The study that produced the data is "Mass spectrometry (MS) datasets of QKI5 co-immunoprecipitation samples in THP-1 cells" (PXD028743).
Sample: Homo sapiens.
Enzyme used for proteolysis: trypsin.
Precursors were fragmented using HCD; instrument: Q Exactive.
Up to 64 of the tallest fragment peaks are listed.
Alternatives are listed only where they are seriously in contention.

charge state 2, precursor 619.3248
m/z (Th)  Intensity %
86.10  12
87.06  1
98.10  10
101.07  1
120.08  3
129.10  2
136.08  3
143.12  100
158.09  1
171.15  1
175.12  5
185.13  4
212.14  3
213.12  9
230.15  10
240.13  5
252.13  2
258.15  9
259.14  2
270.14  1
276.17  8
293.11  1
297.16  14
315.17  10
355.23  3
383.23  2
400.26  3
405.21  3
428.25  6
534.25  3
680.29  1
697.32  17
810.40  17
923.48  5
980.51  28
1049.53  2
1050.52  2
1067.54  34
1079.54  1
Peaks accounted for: 175.12 = y(1); 276.17 = y(2); 405.21 = y(3); 534.25 = y(4); 697.32 = y(5); 810.40 = y(6); 923.48 = y(7); 980.51 = y(8); 1067.54 = y(9); 258.15 = b(2); 315.17 = b(3); 428.25 = b(4); 158.09 = y(1)-NH3; 259.14 = y(2)-NH3; 680.29 = y(5)-NH3; 1049.53 = y(9)-H2O; 1050.52 = y(9)-NH3; 240.13 = b(2)-H2O; 297.16 = b(3)-H2O; 143.12 = a(1); 230.15 = a(2); 400.26 = a(4); 293.11 = int. YE; 86.10 = imm(L/I); 136.08 = imm(Y)
Sequence: (cam)-ISGLIYEETR (confidence 80%); alternatively another sequence or form (confidence 20%)
Observed mass: 1236.635 Da